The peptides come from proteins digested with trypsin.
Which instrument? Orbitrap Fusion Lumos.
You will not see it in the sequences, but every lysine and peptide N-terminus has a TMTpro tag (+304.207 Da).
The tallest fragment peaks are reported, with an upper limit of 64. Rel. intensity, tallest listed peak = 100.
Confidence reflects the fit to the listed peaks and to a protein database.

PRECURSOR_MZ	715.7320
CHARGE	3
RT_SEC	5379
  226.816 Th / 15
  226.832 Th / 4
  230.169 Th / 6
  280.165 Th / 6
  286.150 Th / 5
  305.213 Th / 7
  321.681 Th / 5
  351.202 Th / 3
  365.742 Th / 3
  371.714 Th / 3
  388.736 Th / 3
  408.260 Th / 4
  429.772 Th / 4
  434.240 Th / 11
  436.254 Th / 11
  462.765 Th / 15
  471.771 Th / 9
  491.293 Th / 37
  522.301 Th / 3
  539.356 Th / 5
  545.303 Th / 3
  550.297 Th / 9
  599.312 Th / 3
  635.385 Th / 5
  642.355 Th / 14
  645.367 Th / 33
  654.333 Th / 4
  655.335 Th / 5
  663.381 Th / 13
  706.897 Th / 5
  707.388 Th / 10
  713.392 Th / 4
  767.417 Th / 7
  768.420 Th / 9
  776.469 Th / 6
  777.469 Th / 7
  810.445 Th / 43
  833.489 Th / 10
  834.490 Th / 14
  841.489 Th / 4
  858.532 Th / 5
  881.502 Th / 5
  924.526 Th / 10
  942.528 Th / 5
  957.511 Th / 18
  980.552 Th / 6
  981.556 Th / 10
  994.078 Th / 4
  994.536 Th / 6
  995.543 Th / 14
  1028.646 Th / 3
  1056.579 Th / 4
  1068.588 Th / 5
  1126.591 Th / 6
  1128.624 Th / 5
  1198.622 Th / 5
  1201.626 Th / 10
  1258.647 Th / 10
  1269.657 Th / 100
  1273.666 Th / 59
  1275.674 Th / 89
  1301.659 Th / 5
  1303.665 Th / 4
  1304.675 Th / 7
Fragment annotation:
y5: 545.30
y6 +P: 642.36
y6++: 321.68
y7 +A: 713.39
y8 +P: 810.45
y9 +F: 957.51
y10 +V: 1056.58
b1 +W: 491.29
b3 +PG: 645.37
b5 +PV: 841.49
b6 +T: 942.53
b6-H2O: 924.53
internal PGPV: 351.20
cleaved tag: 305.21
Suggested sequence: WPGPVTFVFPAPATTPR (secure)
Chemical formula: C98[13C]7H154N22[15N]2O24
Matched intensity: 25%
Bond coverage: 10 of 16
Likely interfering peptide: MNILGFFQR, 2+, precursor 715.40. Ions: b2 550.30, y5 654.33, b3 663.38, y6 767.42, b4 776.47, b5 833.49, b6 980.55